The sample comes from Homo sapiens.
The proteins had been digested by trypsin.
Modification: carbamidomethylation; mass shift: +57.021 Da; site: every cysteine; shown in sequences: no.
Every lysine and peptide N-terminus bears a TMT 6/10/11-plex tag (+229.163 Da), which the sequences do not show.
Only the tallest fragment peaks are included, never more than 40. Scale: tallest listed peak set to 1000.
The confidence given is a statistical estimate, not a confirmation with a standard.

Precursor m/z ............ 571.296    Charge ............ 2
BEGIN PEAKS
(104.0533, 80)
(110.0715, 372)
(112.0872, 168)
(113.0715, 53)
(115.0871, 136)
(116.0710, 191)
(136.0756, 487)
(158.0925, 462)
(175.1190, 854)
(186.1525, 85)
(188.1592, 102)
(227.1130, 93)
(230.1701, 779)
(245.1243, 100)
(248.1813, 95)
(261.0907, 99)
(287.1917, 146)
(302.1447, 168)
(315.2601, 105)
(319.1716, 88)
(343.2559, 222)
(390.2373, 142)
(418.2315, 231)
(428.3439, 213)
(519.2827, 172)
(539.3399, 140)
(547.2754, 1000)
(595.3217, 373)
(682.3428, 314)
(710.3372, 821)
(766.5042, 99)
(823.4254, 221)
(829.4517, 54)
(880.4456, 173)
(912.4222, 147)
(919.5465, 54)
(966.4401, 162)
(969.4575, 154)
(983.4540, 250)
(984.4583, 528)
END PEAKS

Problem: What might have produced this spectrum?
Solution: GMEYLGSR
Match confidence: very strong, 99%

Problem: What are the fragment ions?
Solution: b3 at 547.2754 | y1 at 175.1190 | b4 at 710.3372 | cleaved tag at 230.1701 | Y immonium at 136.0756 | y1-NH3 at 158.0925 | y5 at 595.3217 | a4 at 682.3428 | b2 at 418.2315 | b5 at 823.4254 | b6 at 880.4456 | a3 at 519.2827 | R-NH3 immonium at 112.0872 | y3-NH3 at 302.1447 | b1 at 287.1917 | a2 at 390.2373 | y2-NH3 at 245.1243 | internal ME at 261.0907 | y3 at 319.1716 | M immonium at 104.0533

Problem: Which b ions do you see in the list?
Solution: b1, b2, b3, b4, b5 and b6.

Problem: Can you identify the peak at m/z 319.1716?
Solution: m/z: 319.1716 | Ion: y3 | Description: the last 3 residues (GSR), charge 1+

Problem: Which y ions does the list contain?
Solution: y1, y3 and y5.